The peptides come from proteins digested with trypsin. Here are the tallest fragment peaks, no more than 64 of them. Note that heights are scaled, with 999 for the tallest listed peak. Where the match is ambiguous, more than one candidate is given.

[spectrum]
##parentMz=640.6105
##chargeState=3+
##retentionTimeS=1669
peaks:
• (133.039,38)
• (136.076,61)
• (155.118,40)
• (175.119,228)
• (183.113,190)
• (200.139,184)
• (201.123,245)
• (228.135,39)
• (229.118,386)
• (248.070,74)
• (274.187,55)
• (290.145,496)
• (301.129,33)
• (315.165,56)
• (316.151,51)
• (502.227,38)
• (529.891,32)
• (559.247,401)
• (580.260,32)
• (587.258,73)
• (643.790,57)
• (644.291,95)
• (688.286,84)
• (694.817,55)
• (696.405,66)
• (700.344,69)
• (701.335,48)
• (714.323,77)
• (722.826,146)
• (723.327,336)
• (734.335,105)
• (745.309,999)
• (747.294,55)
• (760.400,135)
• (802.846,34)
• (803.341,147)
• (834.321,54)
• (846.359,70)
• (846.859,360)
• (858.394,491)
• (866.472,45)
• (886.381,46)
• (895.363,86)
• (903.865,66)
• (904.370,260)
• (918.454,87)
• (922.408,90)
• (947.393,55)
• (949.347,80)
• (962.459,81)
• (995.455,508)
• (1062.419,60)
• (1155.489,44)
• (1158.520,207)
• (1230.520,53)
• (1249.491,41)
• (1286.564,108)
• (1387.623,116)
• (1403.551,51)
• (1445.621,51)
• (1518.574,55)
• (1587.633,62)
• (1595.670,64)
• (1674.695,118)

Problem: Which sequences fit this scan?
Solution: IDSC[+57.0215]GTGAYHIGEGPDDR
How sure: 99%

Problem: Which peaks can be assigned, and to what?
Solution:
ion	m/z
y1	175.119
y2	290.145
y4	502.227
y5	559.247
y6	688.286
y7	745.309
y8	858.394
y9	995.455
y10	1158.520
y12	1286.564
y12(2+)	643.790
y13	1387.623
y14(2+)	722.826
y15(2+)	802.846
y16(2+)	846.359
y17(2+)	903.865
b2	229.118
b3	316.151
b10	1062.419
y15-NH3	1587.633
y16-NH3	1674.695
y17-NH3(2+)	895.363
a2	201.123
int SC[+57.0215]	248.070
int YH	301.129
immonium Y	136.076